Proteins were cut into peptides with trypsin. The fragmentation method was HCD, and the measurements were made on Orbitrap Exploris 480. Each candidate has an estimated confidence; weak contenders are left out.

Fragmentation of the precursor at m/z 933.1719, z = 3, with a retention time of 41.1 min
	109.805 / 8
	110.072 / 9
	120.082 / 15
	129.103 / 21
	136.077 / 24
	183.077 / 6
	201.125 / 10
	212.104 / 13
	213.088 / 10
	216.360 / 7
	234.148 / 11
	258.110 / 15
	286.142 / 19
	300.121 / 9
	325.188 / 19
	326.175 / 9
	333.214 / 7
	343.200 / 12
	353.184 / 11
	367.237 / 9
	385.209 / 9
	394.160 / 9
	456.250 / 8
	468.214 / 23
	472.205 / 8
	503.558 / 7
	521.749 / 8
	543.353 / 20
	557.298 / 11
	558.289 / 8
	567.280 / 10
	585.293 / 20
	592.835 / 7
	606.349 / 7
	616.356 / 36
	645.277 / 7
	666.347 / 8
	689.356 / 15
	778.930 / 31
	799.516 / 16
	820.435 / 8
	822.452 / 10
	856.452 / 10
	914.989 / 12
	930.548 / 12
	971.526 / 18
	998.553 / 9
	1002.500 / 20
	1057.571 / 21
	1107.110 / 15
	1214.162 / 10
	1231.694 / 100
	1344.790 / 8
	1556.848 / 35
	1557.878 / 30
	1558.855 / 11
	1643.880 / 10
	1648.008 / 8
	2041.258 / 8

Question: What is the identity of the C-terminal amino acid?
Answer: Lysine, symbol K.

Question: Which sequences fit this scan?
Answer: EAGIDVVTALNASPDIPGFMGAKPIVSK
Chance of being right: 99%
Competing matches: none in contention

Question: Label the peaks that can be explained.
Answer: y12 (1231.69), y12++ (616.36), y15 (1556.85), y15++ (778.93), b5-H2O (468.21), y1-H2O (129.10), y21++ (1057.57), y5 (543.35), b6 (585.29), int. GID (286.14), y19++ (971.53), y8 (799.52), y22++ (1107.11), imm. F (120.08), b3 (258.11), y9 (930.55), y18++ (914.99), a6 (557.30), b4-H2O (353.18), y2 (234.15), y16++ (822.45), int. VT (201.13), int. PD (213.09), b6-H2O (567.28), b9 (856.45), y24++ (1214.16), y16 (1643.88), y20-NH3++ (998.55), int. GIDV (385.21), int. PDI (326.18), int. SPD (300.12), b7-H2O (666.35), y13 (1344.79), y3 (333.21), b2-H2O (183.08)

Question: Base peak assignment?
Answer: m/z 1231.694, ion y12, the last 12 residues (PGFMGAKPIVSK), charge 1+.

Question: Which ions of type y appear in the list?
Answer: y2, y3, y5, y8, y9, y12, y13, y15, y16, y18, y19, y21, y22 and y24.